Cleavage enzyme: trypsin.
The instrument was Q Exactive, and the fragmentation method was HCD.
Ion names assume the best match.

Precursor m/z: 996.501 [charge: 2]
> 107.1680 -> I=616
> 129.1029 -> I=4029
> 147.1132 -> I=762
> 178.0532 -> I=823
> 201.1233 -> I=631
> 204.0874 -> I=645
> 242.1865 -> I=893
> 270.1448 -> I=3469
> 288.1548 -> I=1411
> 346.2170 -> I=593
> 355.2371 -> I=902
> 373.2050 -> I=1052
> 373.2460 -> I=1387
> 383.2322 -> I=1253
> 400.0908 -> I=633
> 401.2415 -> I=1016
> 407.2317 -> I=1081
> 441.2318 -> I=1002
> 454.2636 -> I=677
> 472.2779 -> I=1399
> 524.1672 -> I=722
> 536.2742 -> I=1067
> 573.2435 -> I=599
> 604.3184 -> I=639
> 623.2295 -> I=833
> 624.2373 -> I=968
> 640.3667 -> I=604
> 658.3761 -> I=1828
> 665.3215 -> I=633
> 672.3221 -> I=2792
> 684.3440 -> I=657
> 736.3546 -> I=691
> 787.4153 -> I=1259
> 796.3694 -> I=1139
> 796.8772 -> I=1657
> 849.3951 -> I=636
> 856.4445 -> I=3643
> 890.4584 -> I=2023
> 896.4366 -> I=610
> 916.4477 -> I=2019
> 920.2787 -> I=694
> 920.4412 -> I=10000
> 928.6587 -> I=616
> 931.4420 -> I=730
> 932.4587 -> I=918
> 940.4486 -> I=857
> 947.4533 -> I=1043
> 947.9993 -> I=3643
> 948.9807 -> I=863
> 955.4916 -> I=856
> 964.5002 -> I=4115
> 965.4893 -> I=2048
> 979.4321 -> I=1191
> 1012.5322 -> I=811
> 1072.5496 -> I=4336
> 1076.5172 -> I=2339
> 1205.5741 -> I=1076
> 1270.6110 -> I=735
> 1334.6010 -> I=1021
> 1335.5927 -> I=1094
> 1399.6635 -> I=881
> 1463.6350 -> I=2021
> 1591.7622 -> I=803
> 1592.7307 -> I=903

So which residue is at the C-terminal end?
K, lysine.

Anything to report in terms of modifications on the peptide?
Yes, namely oxidation on M16.

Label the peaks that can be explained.
147.1132 → y1
407.2317 → y3
536.2742 → y4
665.3215 → y5
736.3546 → y6
920.4412 → y8
1076.5172 → y10
1205.5741 → y11
1334.6010 → y12
1463.6350 → y13
1591.7622 → y14
796.3694 → y14++
896.4366 → y16++
201.1233 → b2
288.1548 → b3
401.2415 → b4
658.3761 → b6
787.4153 → b7
916.4477 → b8
1072.5496 → b10
129.1029 → y1-H2O
242.1865 → y2-H2O
472.2779 → y4-CH4SO
856.4445 → y8-CH4SO
1012.5322 → y10-CH4SO
1270.6110 → y12-CH4SO
1399.6635 → y13-CH4SO
931.4420 → y17-NH3++
270.1448 → b3-H2O
383.2322 → b4-H2O
640.3667 → b6-H2O
955.4916 → b9-H2O
373.2460 → a4
964.5002 → precursor-CH4SO++
796.8772 → y14++ 13C
1335.5927 → y12 13C

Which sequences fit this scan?
1) LSSIKEEEGVPSAEEM[+15.9949]IK, 0.99

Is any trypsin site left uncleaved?
Cleavage was missed after K5, for a total of 1.

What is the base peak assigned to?
m/z 920.4412 represents y8, namely the last 8 residues (PSAEEMIK), charge 1+.

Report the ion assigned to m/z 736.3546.
Peak at m/z 736.3546, assigned y6: the last 6 residues (AEEMIK), charge 1+.